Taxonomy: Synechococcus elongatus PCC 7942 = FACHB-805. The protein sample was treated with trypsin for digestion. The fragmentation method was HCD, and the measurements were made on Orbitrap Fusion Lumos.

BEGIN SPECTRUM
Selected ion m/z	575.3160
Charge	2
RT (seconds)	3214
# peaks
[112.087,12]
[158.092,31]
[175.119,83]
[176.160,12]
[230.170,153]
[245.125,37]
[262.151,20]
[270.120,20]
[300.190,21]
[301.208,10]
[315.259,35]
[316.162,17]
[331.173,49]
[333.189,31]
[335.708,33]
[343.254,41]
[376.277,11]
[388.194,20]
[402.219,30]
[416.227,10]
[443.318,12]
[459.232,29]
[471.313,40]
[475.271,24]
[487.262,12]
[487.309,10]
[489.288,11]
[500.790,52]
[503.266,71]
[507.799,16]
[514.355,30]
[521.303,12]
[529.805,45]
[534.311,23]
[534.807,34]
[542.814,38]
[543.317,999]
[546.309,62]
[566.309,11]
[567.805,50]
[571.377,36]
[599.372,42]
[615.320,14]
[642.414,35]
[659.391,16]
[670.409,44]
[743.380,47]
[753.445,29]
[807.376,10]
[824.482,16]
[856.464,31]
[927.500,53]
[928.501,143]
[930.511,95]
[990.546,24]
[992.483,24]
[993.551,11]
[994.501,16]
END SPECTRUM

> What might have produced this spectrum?
[TMT6plex]-LQQAM[Oxidation]ASR
Conf.: very strong

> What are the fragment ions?
175.119 y1 | 262.151 y2 | 333.189 y3 | 807.376 y7 | 343.254 b1 | 471.313 b2 | 599.372 b3 | 670.409 b4 | 158.092 y1-17 | 245.125 y2-17 | 316.162 y3-17 | 416.227 y4-64 | 487.262 y5-64 | 615.320 y6-64 | 743.380 y7-64 | 753.445 b5-64 | 824.482 b6-64 | 315.259 a1 | 443.318 a2 | 571.377 a3 | 642.414 a4 | 543.317 p-64^2+ | 566.309 p-18^2+ | 112.087 R-17 immonium | 230.170 intact tag

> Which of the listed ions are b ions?
b1, b2, b3 and b4.

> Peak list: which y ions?
y1, y2, y3 and y7.

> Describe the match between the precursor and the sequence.
The theoretical value, m/z 575.3160, yields a relative error of 0.0 ppm.

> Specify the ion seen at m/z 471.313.
The ion at m/z 471.313 is b2, corresponding to the first 2 residues (LQ), charge 1+.